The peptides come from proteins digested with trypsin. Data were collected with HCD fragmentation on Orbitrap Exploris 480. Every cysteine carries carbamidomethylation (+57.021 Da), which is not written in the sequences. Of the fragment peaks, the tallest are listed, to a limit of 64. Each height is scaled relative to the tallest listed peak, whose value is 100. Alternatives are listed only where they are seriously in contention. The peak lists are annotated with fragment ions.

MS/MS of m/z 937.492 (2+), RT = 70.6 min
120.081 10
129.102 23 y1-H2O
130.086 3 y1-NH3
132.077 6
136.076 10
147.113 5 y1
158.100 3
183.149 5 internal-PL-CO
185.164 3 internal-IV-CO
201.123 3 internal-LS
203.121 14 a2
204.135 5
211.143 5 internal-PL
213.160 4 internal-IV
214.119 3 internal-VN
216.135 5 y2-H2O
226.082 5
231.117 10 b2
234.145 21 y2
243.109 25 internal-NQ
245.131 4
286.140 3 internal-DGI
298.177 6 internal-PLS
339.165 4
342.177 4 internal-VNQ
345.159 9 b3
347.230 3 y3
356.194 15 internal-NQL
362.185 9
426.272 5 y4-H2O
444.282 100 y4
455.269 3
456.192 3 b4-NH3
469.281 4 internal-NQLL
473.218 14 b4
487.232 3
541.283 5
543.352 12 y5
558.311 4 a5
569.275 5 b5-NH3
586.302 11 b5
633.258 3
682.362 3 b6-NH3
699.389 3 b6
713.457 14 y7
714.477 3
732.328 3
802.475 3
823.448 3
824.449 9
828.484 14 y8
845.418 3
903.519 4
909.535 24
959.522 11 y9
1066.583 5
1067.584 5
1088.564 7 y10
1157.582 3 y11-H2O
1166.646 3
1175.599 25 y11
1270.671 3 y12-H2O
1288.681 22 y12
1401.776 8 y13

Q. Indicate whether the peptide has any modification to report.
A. No, none.

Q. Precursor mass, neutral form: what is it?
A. Taking the proton mass 1.00728 off the m/z and then multiplying by 2 gives 1872.969 Da.

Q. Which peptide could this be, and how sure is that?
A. MVNQLLSEMDGIVPLSK
How sure: firm, 99%